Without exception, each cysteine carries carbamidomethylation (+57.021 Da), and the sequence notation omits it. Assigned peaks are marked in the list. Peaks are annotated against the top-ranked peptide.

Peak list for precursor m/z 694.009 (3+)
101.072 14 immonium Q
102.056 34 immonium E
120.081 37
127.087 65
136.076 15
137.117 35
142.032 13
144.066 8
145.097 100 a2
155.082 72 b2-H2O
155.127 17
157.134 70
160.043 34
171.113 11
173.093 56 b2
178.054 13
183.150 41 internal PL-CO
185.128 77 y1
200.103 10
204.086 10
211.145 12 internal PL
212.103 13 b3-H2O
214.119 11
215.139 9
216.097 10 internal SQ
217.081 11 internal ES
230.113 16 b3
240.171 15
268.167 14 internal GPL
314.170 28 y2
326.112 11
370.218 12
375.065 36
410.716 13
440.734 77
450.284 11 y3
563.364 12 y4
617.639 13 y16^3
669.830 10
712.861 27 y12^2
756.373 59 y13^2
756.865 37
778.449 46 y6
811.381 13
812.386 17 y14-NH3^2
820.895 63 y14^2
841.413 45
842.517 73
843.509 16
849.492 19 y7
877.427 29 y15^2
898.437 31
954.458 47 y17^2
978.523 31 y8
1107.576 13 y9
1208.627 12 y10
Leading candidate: TAGPLESSETEEASQLK(+8)ER(+10) (prob. 99%)
Modified residues: a heavy SILAC label on K17 and a heavy SILAC label on R19 | Elemental formula: C72[13C]12H140N18[15N]6O36 | Monoisotopic mass: 2079.0087 Da | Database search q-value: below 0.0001 | Neutral mass: 2079.005 Da | Residues whose order the peaks leave open: T1-A2, S8-E9, S14-Q15

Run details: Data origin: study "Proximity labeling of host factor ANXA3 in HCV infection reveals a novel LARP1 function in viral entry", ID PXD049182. The protease here was trypsin. Fragmentation was carried out by HCD, with Q Exactive as the instrument.